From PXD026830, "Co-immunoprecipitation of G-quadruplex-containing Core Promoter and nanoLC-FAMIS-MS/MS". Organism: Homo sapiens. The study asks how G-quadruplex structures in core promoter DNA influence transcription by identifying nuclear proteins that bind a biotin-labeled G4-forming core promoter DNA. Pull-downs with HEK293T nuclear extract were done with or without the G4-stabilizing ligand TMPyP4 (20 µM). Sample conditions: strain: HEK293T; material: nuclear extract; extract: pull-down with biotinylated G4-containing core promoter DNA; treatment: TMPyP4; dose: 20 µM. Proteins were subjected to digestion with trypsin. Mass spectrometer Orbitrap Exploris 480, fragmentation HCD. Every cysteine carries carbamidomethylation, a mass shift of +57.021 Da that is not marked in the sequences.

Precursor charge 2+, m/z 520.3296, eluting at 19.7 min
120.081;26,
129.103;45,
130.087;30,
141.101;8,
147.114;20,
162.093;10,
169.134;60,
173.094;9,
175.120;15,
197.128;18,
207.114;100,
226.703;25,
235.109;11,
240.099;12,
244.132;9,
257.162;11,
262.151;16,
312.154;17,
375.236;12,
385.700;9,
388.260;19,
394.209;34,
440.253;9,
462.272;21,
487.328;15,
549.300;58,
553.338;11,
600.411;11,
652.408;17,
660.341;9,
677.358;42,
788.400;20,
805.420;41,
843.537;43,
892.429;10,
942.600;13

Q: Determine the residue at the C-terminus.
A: It is lysine (K).

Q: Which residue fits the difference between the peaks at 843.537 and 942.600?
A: The interval measures 99.063 and matches valine (V), residue mass 99.068.

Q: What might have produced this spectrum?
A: PVDKIVLQK
Match confidence: firm

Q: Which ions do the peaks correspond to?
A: y1 at 147.114; y3 at 388.260; y4 at 487.328; y5 at 600.411; y7 at 843.537; y8 at 942.600; b2 at 197.128; b3 at 312.154; b4 at 440.253; b5 at 553.338; b6 at 652.408; y1-H2O at 129.103; y1-NH3 at 130.087; y2-H2O at 257.162; a2 at 169.134

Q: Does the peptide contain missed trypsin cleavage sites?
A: Yes; the enzyme missed 1, after K4.